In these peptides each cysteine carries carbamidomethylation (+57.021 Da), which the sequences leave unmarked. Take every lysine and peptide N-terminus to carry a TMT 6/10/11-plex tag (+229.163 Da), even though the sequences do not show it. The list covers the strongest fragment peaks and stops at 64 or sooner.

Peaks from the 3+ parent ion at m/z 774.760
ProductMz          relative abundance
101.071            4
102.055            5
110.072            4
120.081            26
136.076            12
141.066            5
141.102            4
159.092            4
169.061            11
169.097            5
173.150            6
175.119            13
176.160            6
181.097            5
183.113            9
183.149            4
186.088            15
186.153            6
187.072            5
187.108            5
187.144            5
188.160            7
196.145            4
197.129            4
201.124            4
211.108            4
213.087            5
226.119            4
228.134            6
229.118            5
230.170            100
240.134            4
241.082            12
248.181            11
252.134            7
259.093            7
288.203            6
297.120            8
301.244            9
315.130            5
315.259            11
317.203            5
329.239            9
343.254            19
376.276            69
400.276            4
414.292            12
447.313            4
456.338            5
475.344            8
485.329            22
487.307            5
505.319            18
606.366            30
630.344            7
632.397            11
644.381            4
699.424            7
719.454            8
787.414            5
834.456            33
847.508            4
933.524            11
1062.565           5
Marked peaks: {"immonium Q": 101.07, "immonium E": 102.06, "immonium F": 120.08, "internal EG-H2O": 169.06, "internal GQ": 186.09, "internal EG": 187.07, "internal VE-CO": 201.12, "internal VE-H2O": 211.11, "internal QV": 228.13, "internal VE": 229.12, "intact tag": 230.17, "internal EE-H2O": 241.08, "internal EE": 259.09, "internal EGQ-H2O": 297.12, "internal EGQ": 315.13, "a1": 315.26, "b1": 343.25, "y1": 376.28, "b2": 414.29, "b3": 485.33, "y2-H2O": 487.31, "y2": 505.32, "y3": 606.37, "b4": 632.40, "y4": 719.45, "b6": 834.46, "y5": 847.51, "b7": 933.52, "b8": 1062.57}
Putative peptide: IAAFSDVEEGQVQLTEK (0.99)
Modified residues: only the fixed ones; Monoisotopic mass: 2321.2520 Da; Explained intensity: 69%; Cleavages seen: 12 of 16; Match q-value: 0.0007; Protein match: DJ-1/PfpI domain-containing protein (EMIHUDRAFT_439085, R1EJ29); Location: 151-167; Precursor neutral mass: 2321.258 Da; Order taken from the database: S5-D6, E9-V12

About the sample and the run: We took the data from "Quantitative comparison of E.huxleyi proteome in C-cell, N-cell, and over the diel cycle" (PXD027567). The specimen is from Emiliania huxleyi. For digestion, trypsin was used. Fragmentation: HCD; instrument: Q Exactive HF.